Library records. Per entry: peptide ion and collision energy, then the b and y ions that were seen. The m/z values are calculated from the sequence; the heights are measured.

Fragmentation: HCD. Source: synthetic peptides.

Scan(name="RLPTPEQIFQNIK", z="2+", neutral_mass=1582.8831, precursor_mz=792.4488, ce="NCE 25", mz=[147.113, 260.197, 270.192, 374.240, 381.729, 468.293, 502.298, 541.803, 605.833, 649.367, 662.854, 694.388, 719.396, 762.451, 822.447, 890.509, 935.531, 1082.599, 1116.605, 1210.658, 1314.705, 1324.701, 1427.789, 1437.785], intensity=[38, 28, 20, 30, 4, 34, 16, 14, 30, 20, 100, 17, 81, 6, 21, 11, 56, 48, 14, 34, 14, 44, 5, 37], assignment=["y1", "y2", "b2", "y3", "y6^2+", "b4", "y4", "b9^2+", "b10^2+", "y5", "b11^2+", "b6", "b12^2+", "y6", "b7", "y7", "b8", "b9", "y9", "b10", "y11", "b11", "y12", "b12"])

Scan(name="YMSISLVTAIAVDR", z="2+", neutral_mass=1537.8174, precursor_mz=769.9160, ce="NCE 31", mz=[175.119, 290.146, 295.111, 382.143, 389.214, 460.251, 495.227, 573.336, 582.259, 644.373, 745.420, 844.489, 957.573, 1044.605, 1157.689, 1244.721], intensity=[18, 5, 24, 26, 4, 15, 1, 14, 1, 19, 66, 59, 35, 100, 15, 54], assignment=["y1", "y2", "b2", "b3", "y3", "y4", "b4", "y5", "b5", "y6", "y7", "y8", "y9", "y10", "y11", "y12"])

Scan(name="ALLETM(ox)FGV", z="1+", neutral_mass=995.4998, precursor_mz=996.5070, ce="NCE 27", mz=[185.128, 298.213, 322.176, 427.255, 469.212, 528.303, 570.259, 675.338, 699.302, 812.386, 822.407, 879.428, 925.470], intensity=[10, 16, 20, 22, 73, 49, 97, 100, 26, 42, 88, 34, 3], assignment=["b2", "b3", "y3", "b4", "y4", "b5", "y5", "b6", "y6", "y7", "b7", "b8", "y8"])

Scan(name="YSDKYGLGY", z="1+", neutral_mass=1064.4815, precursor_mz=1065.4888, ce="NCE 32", mz=[182.081, 239.103, 251.103, 352.187, 366.130, 409.208, 494.225, 572.271, 657.288, 700.366, 714.309, 815.393, 827.393, 884.415, 902.425], intensity=[4, 11, 22, 4, 27, 2, 49, 9, 100, 20, 63, 7, 33, 11, 7], assignment=["y1", "y2", "b2", "y3", "b3", "y4", "b4", "y5", "b5", "y6", "b6", "y7", "b7", "b8", "y8"])

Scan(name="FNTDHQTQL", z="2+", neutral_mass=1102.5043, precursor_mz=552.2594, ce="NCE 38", mz=[132.102, 260.160, 262.119, 308.130, 363.166, 372.159, 422.683, 478.193, 615.252, 626.326, 743.311, 842.400, 844.358, 956.443, 972.417], intensity=[82, 14, 100, 11, 9, 5, 12, 6, 66, 20, 62, 12, 37, 17, 8], assignment=["y1", "y2", "b2", "b5^2+", "b3", "b6^2+", "b7^2+", "b4", "b5", "y5", "b6", "y7", "b7", "y8", "b8"])

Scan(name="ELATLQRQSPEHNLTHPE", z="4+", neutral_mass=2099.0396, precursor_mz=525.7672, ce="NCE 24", mz=[148.060, 243.134, 245.113, 424.206, 482.236, 524.922, 537.254, 562.617, 580.770, 596.304, 619.978, 644.799, 651.669, 657.673, 710.347], intensity=[5, 4, 14, 2, 10, 43, 9, 75, 5, 85, 100, 3, 1, 4, 2], assignment=["y1", "b2", "y2", "y7^2+", "y12^3+", "y13^3+", "y9^2+", "y14^3+", "y10^2+", "y5", "y16^3+", "y11^2+", "b17^3+", "y17^3+", "y6"])

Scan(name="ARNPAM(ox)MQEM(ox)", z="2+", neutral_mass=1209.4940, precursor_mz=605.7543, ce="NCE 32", mz=[166.053, 228.146, 255.643, 295.096, 329.160, 342.188, 394.681, 423.154, 439.241, 458.710, 510.278, 523.231, 554.195, 657.314, 788.354, 869.320, 916.413, 1045.455], intensity=[100, 15, 4, 30, 26, 29, 4, 5, 5, 5, 44, 4, 12, 84, 38, 7, 62, 35], assignment=["y1", "b2", "b5^2+", "y2", "b6^2+", "b3", "b7^2+", "y3", "b4", "b8^2+", "b5", "b9^2+", "y4", "b6", "b7", "y7", "b8", "b9"])

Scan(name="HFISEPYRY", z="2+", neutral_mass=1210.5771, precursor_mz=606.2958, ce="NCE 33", mz=[182.081, 285.135, 338.182, 398.219, 485.251, 515.759, 598.298, 614.293, 727.341, 814.373, 927.457, 1074.526], intensity=[1, 100, 2, 13, 2, 4, 33, 5, 5, 38, 72, 46], assignment=["y1", "b2", "y2", "b3", "b4", "b8^2+", "y4", "b5", "y5", "y6", "y7", "y8"])

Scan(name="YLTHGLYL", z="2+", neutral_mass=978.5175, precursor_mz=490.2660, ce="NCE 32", mz=[132.102, 277.155, 295.165, 352.192, 515.261, 572.283, 602.330, 685.367, 703.377, 816.461, 848.430], intensity=[90, 7, 42, 7, 8, 85, 7, 100, 20, 10, 26], assignment=["y1", "b2", "y2", "y6^2+", "b4", "b5", "y5", "b6", "y6", "y7", "b7"])